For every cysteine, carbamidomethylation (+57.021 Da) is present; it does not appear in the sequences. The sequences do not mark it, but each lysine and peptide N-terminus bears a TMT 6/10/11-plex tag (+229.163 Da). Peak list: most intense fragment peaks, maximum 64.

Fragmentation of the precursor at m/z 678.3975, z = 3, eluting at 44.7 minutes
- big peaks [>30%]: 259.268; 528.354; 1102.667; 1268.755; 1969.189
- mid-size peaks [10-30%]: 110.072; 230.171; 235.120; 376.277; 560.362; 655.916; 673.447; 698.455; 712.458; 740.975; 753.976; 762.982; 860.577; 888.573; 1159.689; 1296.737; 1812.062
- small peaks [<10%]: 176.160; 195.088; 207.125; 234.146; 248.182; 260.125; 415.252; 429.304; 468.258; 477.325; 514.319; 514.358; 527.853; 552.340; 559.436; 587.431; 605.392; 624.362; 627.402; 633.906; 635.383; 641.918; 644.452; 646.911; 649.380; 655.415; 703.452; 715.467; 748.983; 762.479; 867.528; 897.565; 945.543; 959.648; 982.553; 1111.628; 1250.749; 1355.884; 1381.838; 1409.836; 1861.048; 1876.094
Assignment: KGPFVDGHLM(ox)TK - 99%
Theoretical neutral mass: 2032.1748 Da; Precursor mass error: -2.0 ppm; Intensity explained: 31%; Bond coverage: 8 of 11; Taxon: Bacillus subtilis; Neutral mass: 2032.171 Da; Order taken from the database: P3-F4, V5-D6, H8-L9
Interpreted peaks:
* 376.277 = y1+
* 477.325 = y2+
* 624.362 = y3+
* 587.431 = b1+
* 644.452 = b2+
* 888.573 = b4+
* 1102.667 = b6+
* 1159.689 = b7+
* 1409.836 = b9+
* 560.362 = y3-CH4SO+
* 673.447 = y4-CH4SO+
* 867.528 = y6-CH4SO+
* 982.553 = y7-CH4SO+
* 559.436 = a1+
* 860.577 = a4+
* 1381.838 = a9+
* 110.072 = Imm-H
* 230.171 = tag ion

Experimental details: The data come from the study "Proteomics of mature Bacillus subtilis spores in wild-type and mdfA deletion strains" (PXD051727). This sample is of Bacillus subtilis PY79 origin. Sample conditions: strain: PY79; material: mature spores; extract: high pH reversed-phase peptide fraction; fraction: 7. Protease: trypsin. Run on Orbitrap Fusion.